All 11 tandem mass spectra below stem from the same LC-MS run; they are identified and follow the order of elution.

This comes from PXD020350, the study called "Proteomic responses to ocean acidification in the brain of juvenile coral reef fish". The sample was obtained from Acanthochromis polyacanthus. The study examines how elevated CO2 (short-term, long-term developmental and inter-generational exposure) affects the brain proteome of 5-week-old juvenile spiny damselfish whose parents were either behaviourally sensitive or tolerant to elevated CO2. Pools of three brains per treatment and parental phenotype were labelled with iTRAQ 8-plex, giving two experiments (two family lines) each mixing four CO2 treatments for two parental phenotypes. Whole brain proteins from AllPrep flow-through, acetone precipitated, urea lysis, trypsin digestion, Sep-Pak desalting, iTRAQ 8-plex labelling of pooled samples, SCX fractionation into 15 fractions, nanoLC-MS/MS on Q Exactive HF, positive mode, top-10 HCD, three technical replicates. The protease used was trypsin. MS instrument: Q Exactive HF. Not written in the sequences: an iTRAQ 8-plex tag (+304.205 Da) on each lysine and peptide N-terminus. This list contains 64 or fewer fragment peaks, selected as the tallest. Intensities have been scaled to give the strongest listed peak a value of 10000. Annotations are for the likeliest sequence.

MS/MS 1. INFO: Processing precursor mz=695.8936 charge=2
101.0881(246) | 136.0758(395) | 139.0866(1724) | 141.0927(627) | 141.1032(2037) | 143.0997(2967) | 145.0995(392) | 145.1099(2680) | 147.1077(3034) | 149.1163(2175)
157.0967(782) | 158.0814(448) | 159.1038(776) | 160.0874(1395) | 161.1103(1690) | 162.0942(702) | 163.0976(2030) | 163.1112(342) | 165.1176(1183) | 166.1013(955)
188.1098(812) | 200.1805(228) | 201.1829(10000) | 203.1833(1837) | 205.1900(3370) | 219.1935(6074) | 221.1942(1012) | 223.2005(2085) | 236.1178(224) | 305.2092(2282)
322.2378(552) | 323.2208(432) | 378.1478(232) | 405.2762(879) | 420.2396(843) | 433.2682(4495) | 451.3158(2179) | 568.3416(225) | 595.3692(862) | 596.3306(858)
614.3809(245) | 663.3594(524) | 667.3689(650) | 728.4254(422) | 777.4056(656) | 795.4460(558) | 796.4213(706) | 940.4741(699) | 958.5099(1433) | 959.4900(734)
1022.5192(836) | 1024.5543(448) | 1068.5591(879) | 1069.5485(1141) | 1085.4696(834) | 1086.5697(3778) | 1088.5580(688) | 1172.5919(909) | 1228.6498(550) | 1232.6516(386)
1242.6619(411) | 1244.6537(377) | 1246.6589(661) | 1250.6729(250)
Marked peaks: 451.3158 is y1 | 595.3692 is y3 | 795.4460 is y5 | 958.5099 is y6 | 433.2682 is b1 | 596.3306 is b2 | 667.3689 is b3 | 405.2762 is a1 | 568.3416 is a2 | 136.0758 is immonium Y | 305.2092 is tag ion
Suggested sequence: QYAEGSK
Match probability: 99%
Precursor error: +0.9 ppm
Matched intensity: 17%
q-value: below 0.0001

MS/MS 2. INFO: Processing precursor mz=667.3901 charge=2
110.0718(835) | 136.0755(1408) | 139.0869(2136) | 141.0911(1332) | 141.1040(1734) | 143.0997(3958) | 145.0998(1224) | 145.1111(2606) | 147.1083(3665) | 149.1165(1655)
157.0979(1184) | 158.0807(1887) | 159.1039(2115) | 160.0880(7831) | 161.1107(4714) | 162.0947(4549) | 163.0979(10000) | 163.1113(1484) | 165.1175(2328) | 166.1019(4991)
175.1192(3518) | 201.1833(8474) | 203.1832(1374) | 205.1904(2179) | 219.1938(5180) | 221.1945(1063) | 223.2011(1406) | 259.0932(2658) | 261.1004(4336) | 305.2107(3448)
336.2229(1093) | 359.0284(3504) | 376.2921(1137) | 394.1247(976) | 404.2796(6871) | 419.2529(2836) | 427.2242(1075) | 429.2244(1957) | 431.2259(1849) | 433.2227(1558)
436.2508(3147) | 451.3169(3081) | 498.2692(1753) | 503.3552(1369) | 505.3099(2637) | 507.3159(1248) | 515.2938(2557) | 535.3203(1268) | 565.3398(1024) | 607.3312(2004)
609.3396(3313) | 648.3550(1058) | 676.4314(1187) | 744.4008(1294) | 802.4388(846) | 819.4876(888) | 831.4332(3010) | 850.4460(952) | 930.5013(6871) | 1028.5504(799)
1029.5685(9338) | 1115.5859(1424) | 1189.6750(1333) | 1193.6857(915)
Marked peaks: 175.1192 is y1 | 515.2938 is y5 | 744.4008 is y7 | 831.4332 is y8 | 930.5013 is y9 | 404.2796 is b1 | 503.3552 is b2 | 819.4876 is b5 | 498.2692 is y5-NH3 | 305.2107 is tag ion
Suggested sequence: VVSTQPSGVR
Match probability: 99%
Precursor error: -0.9 ppm
Matched intensity: 18%
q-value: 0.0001

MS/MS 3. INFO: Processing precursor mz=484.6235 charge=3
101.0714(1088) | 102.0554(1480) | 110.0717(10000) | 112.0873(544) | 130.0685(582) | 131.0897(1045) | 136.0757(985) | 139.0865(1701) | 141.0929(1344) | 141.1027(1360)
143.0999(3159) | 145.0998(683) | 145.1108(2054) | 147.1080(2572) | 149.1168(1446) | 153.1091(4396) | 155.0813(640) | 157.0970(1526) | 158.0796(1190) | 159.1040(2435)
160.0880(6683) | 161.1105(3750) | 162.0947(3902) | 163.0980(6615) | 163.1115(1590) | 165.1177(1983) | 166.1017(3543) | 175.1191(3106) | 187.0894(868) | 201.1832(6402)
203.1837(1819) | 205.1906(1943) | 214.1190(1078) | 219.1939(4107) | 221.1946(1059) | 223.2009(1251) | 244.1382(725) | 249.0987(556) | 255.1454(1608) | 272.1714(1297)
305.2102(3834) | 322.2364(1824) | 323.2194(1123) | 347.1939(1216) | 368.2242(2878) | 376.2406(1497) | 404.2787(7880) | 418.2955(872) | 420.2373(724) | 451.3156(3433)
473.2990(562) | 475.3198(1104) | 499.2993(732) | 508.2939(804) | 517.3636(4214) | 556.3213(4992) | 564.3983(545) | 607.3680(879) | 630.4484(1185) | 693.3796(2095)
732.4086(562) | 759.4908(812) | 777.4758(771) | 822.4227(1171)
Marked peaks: 175.1191 is y1 | 272.1714 is y2 | 499.2993 is y4 | 556.3213 is y5 | 693.3796 is y6 | 347.1939 is y6 2+ | 822.4227 is y7 | 404.2787 is b1 | 517.3636 is b2 | 630.4484 is b3 | 759.4908 is b4 | 255.1454 is y2-NH3 | 101.0714 is immonium Q | 102.0554 is immonium E | 110.0717 is immonium H | 112.0873 is immonium R-NH3 | 305.2102 is tag ion
Suggested sequence: VLIEHGVQPR
Match probability: 99%
Precursor error: -5.2 ppm
Matched intensity: 34%
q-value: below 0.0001
Protein: Uracil phosphoribosyltransferase homolog (A0A3Q1ELS5)
Position in protein: 200-209

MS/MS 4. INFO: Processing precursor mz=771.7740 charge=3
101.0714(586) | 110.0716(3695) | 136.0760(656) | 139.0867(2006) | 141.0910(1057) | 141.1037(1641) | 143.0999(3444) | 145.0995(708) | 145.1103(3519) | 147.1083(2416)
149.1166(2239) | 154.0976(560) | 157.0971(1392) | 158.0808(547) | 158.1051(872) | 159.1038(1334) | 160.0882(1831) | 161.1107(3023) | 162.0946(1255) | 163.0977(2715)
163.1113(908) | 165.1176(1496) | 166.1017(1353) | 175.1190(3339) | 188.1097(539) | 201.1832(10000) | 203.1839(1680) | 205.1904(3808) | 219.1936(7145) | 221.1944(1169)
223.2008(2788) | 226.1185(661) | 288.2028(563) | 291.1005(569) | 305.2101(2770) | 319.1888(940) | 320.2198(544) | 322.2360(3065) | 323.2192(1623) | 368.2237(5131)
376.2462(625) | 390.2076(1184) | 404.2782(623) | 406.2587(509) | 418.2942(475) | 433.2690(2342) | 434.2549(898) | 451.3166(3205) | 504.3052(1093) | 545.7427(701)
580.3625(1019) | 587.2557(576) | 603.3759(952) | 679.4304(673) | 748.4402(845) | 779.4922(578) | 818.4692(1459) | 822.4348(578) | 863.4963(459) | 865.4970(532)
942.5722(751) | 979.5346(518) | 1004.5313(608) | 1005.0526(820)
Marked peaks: 175.1190 is y1 | 779.4922 is y4 | 942.5722 is y5 | 748.4402 is y10 2+ | 433.2690 is b1 | 504.3052 is b2 | 603.3759 is b3 | 818.4692 is b5 | 101.0714 is immonium Q | 136.0760 is immonium Y | 305.2101 is tag ion
Suggested sequence: QAVTNPQNTLYATKR
Match probability: 90%
Precursor error: -2.6 ppm
Matched intensity: 14%
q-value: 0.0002
Protein: Stress-70 protein, mitochondrial-like (A0A3Q1FJP5)
Position in protein: 108-122

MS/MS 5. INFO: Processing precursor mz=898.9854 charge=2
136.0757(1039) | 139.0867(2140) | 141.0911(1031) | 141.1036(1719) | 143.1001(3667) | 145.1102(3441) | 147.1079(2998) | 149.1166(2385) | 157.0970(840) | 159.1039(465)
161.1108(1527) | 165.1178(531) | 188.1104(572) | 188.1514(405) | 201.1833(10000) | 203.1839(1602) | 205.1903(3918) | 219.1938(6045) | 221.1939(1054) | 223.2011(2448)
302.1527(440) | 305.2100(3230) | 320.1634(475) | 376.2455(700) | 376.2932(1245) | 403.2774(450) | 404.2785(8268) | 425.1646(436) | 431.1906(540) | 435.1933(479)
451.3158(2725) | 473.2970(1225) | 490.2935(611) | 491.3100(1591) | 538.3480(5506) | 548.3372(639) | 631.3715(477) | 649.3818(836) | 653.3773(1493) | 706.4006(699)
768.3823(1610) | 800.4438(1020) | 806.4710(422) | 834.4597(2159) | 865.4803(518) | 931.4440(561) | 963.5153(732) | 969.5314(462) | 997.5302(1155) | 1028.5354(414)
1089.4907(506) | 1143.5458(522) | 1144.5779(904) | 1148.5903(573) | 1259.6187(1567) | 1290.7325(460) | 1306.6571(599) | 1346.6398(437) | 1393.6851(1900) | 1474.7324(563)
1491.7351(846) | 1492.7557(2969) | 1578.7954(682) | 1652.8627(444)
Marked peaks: 451.3158 is y1 | 538.3480 is y2 | 653.3773 is y3 | 800.4438 is y4 | 963.5153 is y5 | 1148.5903 is y7 | 1306.6571 is y9 | 1393.6851 is y10 | 404.2785 is b1 | 491.3100 is b2 | 548.3372 is b3 | 649.3818 is b4 | 706.4006 is b5 | 834.4597 is b6 | 997.5302 is b7 | 1144.5779 is b8 | 1259.6187 is b9 | 1346.6398 is b10 | 473.2970 is b2-H2O | 631.3715 is b4-H2O | 806.4710 is a6 | 969.5314 is a7 | 136.0757 is immonium Y | 305.2100 is tag ion
Suggested sequence: VSGTGQYFDSK
Match probability: 99%
Precursor error: -0.2 ppm
Matched intensity: 39%
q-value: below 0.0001
Protein: NADH dehydrogenase [ubiquinone] 1 alpha subcomplex subunit 1 (A0A3Q1EYG8)
Position in protein: 54-64

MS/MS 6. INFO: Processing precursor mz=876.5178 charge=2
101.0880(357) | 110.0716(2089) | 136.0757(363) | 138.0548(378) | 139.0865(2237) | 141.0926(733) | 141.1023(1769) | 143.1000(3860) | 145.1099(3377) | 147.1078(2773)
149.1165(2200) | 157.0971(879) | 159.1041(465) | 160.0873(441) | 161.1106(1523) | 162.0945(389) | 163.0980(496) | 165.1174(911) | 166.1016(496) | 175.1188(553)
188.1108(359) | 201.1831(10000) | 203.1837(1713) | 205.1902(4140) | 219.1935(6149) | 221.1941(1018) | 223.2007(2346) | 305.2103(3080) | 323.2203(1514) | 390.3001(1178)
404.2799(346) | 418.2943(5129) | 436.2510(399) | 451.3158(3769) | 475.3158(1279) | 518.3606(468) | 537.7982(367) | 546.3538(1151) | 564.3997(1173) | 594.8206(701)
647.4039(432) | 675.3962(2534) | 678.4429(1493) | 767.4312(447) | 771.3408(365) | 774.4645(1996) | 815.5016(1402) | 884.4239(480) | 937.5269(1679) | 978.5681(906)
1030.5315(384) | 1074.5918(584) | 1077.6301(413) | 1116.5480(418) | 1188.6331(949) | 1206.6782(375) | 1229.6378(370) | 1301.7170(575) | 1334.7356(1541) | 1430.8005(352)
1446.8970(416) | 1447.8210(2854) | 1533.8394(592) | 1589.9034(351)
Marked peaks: 451.3158 is y1 | 564.3997 is y2 | 678.4429 is y3 | 815.5016 is y4 | 978.5681 is y5 | 1077.6301 is y6 | 1206.6782 is y7 | 1334.7356 is y9 | 418.2943 is b1 | 475.3158 is b2 | 546.3538 is b3 | 675.3962 is b4 | 774.4645 is b5 | 937.5269 is b6 | 1074.5918 is b7 | 537.7982 is b7 2+ | 1188.6331 is b8 | 594.8206 is b8 2+ | 1301.7170 is b9 | 390.3001 is a1 | 518.3606 is a3 | 647.4039 is a4 | 110.0716 is immonium H | 136.0757 is immonium Y | 305.2103 is tag ion
Suggested sequence: IGAEVYHNLK
Match probability: 99%
Precursor error: +1.1 ppm
Matched intensity: 38%
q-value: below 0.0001

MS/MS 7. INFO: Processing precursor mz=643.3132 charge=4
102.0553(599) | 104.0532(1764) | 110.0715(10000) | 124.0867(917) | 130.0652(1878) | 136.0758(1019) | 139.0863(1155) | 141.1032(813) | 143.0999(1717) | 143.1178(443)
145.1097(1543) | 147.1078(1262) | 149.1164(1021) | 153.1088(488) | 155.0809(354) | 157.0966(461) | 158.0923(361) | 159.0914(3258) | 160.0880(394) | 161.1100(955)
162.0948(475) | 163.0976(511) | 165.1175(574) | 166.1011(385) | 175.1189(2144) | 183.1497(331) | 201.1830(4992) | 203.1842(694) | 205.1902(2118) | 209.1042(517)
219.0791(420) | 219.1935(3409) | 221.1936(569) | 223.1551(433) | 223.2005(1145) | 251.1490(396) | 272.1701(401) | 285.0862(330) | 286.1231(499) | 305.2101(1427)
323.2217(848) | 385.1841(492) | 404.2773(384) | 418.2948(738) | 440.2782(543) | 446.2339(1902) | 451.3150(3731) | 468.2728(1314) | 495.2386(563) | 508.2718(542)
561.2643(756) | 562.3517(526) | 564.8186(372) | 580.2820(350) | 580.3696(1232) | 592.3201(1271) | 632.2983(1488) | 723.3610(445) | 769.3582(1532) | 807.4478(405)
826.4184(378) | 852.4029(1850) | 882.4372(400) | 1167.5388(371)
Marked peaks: 175.1189 is y1 | 446.2339 is y4 | 561.2643 is y5 | 632.2983 is y6 | 769.3582 is y7 | 385.1841 is y7 2+ | 882.4372 is y8 | 1167.5388 is y11 | 592.3201 is b3 | 723.3610 is b4 | 852.4029 is b5 | 495.2386 is b6 2+ | 580.2820 is b8 2+ | 158.0923 is y1-NH3 | 286.1231 is int MGP | 102.0553 is immonium E | 104.0532 is immonium M | 110.0715 is immonium H | 305.2101 is tag ion
Suggested sequence: TADMEHLGIMGPMIHADVGDR
Match probability: 99%
Precursor error: -6.1 ppm
Matched intensity: 38%
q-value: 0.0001
Protein: Hephaestin (A0A3Q1GL81)
Position in protein: 803-823

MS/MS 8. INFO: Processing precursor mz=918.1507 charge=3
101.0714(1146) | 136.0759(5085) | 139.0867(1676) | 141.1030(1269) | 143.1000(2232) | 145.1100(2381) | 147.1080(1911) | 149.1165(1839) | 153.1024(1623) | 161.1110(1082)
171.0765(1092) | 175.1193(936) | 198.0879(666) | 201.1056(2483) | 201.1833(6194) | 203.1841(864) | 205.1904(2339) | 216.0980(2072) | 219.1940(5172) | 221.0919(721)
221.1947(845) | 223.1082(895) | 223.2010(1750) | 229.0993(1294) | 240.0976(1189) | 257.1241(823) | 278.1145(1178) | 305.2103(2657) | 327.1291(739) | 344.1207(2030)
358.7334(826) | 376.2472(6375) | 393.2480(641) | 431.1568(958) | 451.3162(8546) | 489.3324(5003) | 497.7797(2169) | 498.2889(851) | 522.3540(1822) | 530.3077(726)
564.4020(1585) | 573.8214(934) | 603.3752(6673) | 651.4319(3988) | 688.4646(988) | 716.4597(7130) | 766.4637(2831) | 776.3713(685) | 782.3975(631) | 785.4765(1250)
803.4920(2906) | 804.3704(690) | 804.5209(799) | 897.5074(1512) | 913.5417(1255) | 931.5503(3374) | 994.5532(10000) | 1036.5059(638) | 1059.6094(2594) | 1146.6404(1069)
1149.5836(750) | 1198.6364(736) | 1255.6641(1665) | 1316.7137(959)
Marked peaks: 451.3162 is y1 | 564.4020 is y2 | 651.4319 is y3 | 766.4637 is y4 | 897.5074 is y5 | 994.5532 is y6 | 497.7797 is y6 2+ | 1198.6364 is y8 | 1255.6641 is y9 | 376.2472 is b1 | 489.3324 is b2 | 603.3752 is b3 | 716.4597 is b4 | 803.4920 is b5 | 931.5503 is b6 | 1059.6094 is b7 | 1146.6404 is b8 | 785.4765 is b5-H2O | 913.5417 is b6-H2O | 1316.7137 is b10-H2O | 688.4646 is a4 | 198.0879 is int SQ-H2O | 201.1056 is int PM-CO | 216.0980 is int SQ | 221.0919 is int YG | 229.0993 is int PM | 257.1241 is int QQ | 278.1145 is int YGG | 431.1568 is int PMDS | 101.0714 is immonium Q | 136.0759 is immonium Y | 305.2103 is tag ion
Suggested sequence: AINISQQSTSYGGFPMDSLK
Match probability: 99%
Precursor error: -2.2 ppm
Matched intensity: 66%
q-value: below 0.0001

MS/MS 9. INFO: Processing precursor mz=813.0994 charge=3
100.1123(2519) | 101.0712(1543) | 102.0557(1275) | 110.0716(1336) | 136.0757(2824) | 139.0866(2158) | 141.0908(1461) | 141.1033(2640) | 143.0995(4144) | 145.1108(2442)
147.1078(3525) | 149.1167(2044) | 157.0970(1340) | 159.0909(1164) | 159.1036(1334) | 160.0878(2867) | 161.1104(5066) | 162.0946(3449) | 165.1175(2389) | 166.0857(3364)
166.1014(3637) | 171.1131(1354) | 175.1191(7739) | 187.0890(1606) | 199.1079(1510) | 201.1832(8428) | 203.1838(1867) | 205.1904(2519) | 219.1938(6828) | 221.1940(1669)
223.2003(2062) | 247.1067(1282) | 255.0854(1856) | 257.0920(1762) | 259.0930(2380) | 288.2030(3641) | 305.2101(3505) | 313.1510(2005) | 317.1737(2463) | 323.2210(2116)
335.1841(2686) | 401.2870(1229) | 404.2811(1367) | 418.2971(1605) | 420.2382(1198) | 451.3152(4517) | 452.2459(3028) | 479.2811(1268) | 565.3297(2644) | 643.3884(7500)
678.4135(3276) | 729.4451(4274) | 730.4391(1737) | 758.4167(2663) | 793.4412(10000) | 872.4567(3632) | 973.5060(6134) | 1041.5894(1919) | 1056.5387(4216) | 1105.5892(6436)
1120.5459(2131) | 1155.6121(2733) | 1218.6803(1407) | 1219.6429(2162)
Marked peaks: 175.1191 is y1 | 288.2030 is y2 | 401.2870 is y3 | 643.3884 is y6 | 758.4167 is y7 | 872.4567 is y8 | 973.5060 is y9 | 1120.5459 is y10 | 452.2459 is b1 | 565.3297 is b2 | 678.4135 is b3 | 793.4412 is b4 | 1105.5892 is b8 | 1218.6803 is b9 | 1056.5387 is y10-CH4SO | 1155.6121 is y11-CH4SO | 729.4451 is b4-CH4SO | 1041.5894 is b8-CH4SO | 313.1510 is int PTGG | 305.2101 is tag ion
Suggested sequence: M[Oxidation]LLDPTGGIVM[Oxidation]TNDGNAILR
Match probability: 90%
Precursor error: +4.3 ppm
Matched intensity: 42%
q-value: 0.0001
Protein: T-complex protein 1 subunit gamma (A0A3Q1FDG3)
Position in protein: 48-67

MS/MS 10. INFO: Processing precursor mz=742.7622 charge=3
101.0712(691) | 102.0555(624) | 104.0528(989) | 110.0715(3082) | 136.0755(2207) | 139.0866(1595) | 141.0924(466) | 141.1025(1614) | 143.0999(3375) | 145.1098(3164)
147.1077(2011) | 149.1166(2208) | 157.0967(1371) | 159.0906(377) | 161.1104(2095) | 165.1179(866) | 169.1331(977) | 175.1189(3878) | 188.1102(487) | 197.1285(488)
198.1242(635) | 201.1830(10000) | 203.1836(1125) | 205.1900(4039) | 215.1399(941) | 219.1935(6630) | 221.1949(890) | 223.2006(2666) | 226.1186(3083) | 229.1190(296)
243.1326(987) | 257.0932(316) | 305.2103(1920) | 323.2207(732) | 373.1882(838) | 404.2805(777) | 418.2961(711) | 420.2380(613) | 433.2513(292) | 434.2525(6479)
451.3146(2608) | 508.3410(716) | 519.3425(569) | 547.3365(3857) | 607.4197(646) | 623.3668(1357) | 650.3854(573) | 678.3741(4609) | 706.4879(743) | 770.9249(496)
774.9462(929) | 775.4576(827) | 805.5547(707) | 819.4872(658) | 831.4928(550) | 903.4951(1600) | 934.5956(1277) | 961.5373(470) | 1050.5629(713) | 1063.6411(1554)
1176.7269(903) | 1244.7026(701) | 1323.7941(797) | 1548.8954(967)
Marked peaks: 175.1189 is y1 | 607.4197 is y2 | 706.4879 is y3 | 805.5547 is y4 | 934.5956 is y5 | 1063.6411 is y6 | 1176.7269 is y7 | 1323.7941 is y8 | 1548.8954 is y10 | 774.9462 is y10 2+ | 434.2525 is b1 | 547.3365 is b2 | 678.3741 is b3 | 903.4951 is b5 | 1050.5629 is b6 | 519.3425 is a2 | 650.3854 is a3 | 373.1882 is int PQF | 101.0712 is immonium Q | 102.0555 is immonium E | 104.0528 is immonium M | 305.2103 is tag ion
Suggested sequence: EIMPQFLEEVVKR
Match probability: 99%
Precursor error: -2.5 ppm
Matched intensity: 34%
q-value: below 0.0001
Protein: Aldehyde dehydrogenase 9 family, member A1a, tandem duplicate 2 (A0A3Q1F8D8)
Position in protein: 310-322

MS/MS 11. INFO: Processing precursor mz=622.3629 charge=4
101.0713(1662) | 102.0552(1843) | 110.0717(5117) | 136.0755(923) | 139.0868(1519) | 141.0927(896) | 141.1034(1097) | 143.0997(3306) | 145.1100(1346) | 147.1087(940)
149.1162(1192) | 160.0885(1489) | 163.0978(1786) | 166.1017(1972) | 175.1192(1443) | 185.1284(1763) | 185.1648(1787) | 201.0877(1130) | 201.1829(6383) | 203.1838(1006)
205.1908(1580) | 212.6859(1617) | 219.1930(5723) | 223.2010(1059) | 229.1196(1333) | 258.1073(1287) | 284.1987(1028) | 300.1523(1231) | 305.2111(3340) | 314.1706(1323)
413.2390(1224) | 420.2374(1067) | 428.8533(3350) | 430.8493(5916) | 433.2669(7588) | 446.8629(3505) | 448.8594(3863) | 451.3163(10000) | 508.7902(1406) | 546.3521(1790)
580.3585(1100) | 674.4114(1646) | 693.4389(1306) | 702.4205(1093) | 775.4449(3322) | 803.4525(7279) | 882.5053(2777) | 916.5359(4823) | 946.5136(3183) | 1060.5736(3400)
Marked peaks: 451.3163 is y1 | 702.4205 is y3 | 433.2669 is b1 | 546.3521 is b2 | 674.4114 is b3 | 803.4525 is b4 | 916.5359 is b5 | 882.5053 is y5-CH4SO | 300.1523 is int VEA | 314.1706 is int EAI | 413.2390 is int LVEA | 101.0713 is immonium Q | 102.0552 is immonium E | 110.0717 is immonium H | 305.2111 is tag ion
Suggested sequence: QIQELVEAIVLPM[Oxidation]NHK
Match probability: 99%
Precursor error: +1.5 ppm
Matched intensity: 41%
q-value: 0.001
Protein: Proteasome 26S subunit, ATPase 3 (A0A3Q1FJS8)
Position in protein: 195-210